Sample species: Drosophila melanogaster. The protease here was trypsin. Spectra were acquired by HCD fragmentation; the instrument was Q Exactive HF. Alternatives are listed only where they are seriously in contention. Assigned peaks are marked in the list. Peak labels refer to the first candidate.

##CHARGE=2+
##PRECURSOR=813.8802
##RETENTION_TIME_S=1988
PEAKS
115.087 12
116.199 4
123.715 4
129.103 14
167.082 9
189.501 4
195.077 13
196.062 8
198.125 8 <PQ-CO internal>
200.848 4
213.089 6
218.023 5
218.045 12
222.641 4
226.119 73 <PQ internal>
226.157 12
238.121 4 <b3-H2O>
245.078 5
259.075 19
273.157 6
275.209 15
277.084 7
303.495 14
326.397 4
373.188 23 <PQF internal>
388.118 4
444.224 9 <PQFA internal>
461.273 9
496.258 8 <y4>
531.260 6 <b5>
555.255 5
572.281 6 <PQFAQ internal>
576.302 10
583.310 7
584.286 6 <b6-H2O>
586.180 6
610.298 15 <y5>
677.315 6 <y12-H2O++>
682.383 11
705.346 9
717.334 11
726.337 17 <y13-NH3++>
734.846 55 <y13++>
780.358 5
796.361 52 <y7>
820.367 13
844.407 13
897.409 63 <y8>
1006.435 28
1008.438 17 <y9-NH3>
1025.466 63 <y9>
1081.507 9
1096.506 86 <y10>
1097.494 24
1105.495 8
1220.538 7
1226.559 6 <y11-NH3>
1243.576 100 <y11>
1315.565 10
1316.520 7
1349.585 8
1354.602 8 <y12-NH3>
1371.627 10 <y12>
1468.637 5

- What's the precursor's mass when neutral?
  By the relation M = (m/z − 1.00728) × 2, M is 1625.746 Da.

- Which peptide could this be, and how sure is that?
  ASPQFAQTGENGTYR
How sure: 0.99
Looks chimeric with: EM[Oxidation]ETDEPKIEDVGEDEDADKK (3+), giving y2 275.209, b2 277.084, y4 461.273, y5 576.302, y6 705.346, y7 820.367, y9 1006.435, y11 1220.538